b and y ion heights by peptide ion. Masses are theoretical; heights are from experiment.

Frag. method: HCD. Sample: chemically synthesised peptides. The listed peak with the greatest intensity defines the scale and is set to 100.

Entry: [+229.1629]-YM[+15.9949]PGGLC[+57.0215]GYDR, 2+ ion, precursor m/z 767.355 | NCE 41
175.1190 100 y1
290.1459 5 y2
393.2336 84 b1
453.2092 4 y3
497.7242 3 y9 2+
510.2307 21 y4
540.2689 14 b2
670.2614 10 y5
694.3431 2 b4
751.3646 13 b5
783.3454 7 y6
840.3669 13 y7
864.4487 4 b6
897.3883 20 y8
994.4411 83 y9
1141.4764 2 y10

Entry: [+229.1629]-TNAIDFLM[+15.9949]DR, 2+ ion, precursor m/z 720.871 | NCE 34
175.1190 74 y1
290.1459 10 y2
331.2179 19 b1
437.1813 1 y3
445.2608 12 b2
516.2979 21 b3
550.2654 2 y4
629.3820 19 b4
697.3338 31 y5
744.4089 100 b5
812.3607 3 y6
891.4774 23 b6
925.4448 2 y7
996.4819 2 y8
1004.5614 13 b7
1110.5248 2 y9
1266.6238 3 b9

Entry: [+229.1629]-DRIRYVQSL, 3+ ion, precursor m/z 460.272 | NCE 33
132.1019 98 y1
219.1339 98 y2
251.1528 29 b2 2+
307.6948 2 b3 2+
345.1971 45 b1
347.1925 4 y3
385.7454 37 b4 2+
446.2609 8 y4
467.2770 24 b5 2+
516.8112 96 b6 2+
517.8089 51 y8 2+
580.8405 100 b7 2+
624.3565 31 b8 2+
765.4254 4 y6
878.5094 10 y7

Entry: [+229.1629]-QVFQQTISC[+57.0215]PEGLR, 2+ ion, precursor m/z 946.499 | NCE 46
175.1190 41 y1
288.2030 3 y2
345.2245 20 y3
358.2288 100 b1
457.2972 40 b2
474.2671 1 y4
571.3198 11 y5
604.3656 24 b3
732.4242 15 b4
818.3825 4 y7
860.4828 7 b5
931.4666 2 y8
961.5305 4 b6
1032.5143 2 y9
1160.5729 1 y10

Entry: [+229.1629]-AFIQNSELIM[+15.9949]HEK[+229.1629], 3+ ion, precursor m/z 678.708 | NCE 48
301.2073 43 b1
321.6923 20 y3 2+
376.2757 53 y1
395.2100 2 y4 2+
448.2757 100 b2
505.3183 59 y2
561.3598 70 b3
642.3773 23 y3
689.4184 41 b4
803.4613 17 b5
890.4933 11 b6
1019.5359 17 b7
1132.6200 3 b8

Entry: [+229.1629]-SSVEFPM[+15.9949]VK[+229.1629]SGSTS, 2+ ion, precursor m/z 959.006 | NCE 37
207.0975 1 y2
317.2022 21 b1
404.2343 35 b2
503.3027 33 b3
569.8024 1 y9 2+
632.3453 100 b4
740.4177 7 b9 2+
779.4137 56 b5
783.9337 2 b10 2+
795.4410 23 y6
812.4445 2 b11 2+
855.9604 3 b12 2+
876.4664 6 b6
894.5094 11 y7
906.4843 5 b13 2+
1023.5018 2 b7
1041.5448 1 y8
1122.5703 1 b8
1138.5975 6 y9
1285.6660 1 y10
1414.7085 1 y11

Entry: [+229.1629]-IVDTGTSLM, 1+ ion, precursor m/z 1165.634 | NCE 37
343.2543 70 b1
442.3227 31 b2
557.3496 100 b3
658.3973 16 b4
715.4188 23 b5
816.4664 15 b6
903.4985 16 b7
1016.5825 5 b8

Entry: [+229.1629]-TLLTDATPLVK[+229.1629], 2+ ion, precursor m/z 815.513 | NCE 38
331.2179 75 b1
376.2757 96 y1
444.3019 77 b2
475.3441 39 y2
557.3860 50 b3
588.4282 6 y3
658.4337 17 b4
685.4810 100 y4
773.4606 69 b5
786.5287 16 y5
844.4977 29 b6
857.5658 24 y6
945.5454 32 b7
972.5927 8 y7
1073.6404 12 y8
1155.6823 6 b9
1186.7245 6 y9
1254.7506 3 b10
1299.8085 3 y10

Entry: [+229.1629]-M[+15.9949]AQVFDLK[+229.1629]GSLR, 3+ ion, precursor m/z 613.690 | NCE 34
175.1190 22 y1
288.2030 1 y2
375.2350 2 y3
377.2056 4 b1
395.2608 1 y5 2+
432.2565 4 y4
448.2427 2 b2
451.8029 100 y6 2+
509.3163 4 y7 2+
576.3013 4 b3
582.8505 5 y8 2+
632.3848 4 y9 2+
675.3697 5 b4
696.4141 5 y10 2+
704.4072 5 b8 2+
731.9326 22 y11 2+
776.4339 4 b10 2+
832.9760 4 b11 2+
902.5984 2 y6
937.4651 5 b6
1017.6254 1 y7
1164.6938 2 y8

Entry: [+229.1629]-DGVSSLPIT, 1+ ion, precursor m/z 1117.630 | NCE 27
330.2024 2 y3
345.1971 3 b1
501.2870 8 b3
588.3190 7 b4
675.3511 24 b5
788.4351 100 b6
885.4879 6 b7
998.5720 28 b8

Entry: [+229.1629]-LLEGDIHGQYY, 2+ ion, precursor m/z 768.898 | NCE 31
182.0812 3 y1
343.2543 6 b1
345.1445 9 y2
456.3383 5 b2
504.2898 25 b7 2+
532.8005 31 b8 2+
585.3809 7 b3
596.8298 52 b9 2+
642.4024 2 b4
667.2834 10 y5
678.3615 15 b10 2+
757.4293 100 b5
780.3675 5 y6
870.5134 61 b6
1007.5723 13 b7
1064.5938 6 b8
1192.6523 1 b9
1194.5426 1 y10

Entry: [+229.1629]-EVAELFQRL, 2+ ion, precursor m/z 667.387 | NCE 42
132.1019 5 y1
288.2030 7 y2
359.2128 47 b1
416.2616 3 y3
458.2812 22 b2
529.3184 33 b3
563.3300 20 y4
601.8402 3 b8 2+
658.3609 100 b4
676.4141 17 y5
771.4450 57 b5
805.4567 5 y6
876.4938 10 y7
918.5134 14 b6
975.5622 14 y8
1046.5720 5 b7